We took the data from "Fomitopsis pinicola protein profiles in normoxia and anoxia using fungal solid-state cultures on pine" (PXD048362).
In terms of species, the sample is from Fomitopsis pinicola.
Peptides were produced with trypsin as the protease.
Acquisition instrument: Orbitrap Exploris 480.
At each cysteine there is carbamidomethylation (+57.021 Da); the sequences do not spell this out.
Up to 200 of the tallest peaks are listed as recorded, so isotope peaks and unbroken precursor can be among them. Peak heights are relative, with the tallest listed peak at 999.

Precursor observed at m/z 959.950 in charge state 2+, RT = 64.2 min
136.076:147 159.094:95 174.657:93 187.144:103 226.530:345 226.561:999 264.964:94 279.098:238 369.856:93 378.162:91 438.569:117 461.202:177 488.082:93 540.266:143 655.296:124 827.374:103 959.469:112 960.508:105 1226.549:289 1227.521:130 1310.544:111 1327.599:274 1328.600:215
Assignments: 540.266 y4, 655.296 y5 +D, 827.374 y7 +AT, 1226.549 y11, 1327.599 y12 +T, 279.098 b2 +YD, 378.162 b3 +V, 461.202 b4-H2O, 136.076 immonium Y, 1328.600 y12 isotope
Top hit: YDVTITGNDIATDYETK, very likely, 90%
Modified residues: none | Elemental formula: C83H127N19O33 | Calculated monoisotopic mass: 1917.8844 Da | Matched intensity: 42% | Backbone bonds with an ion: 7 of 16 | From protein: BAR-domain-containing protein (FOMPIDRAFT_1026541, S8F3B6)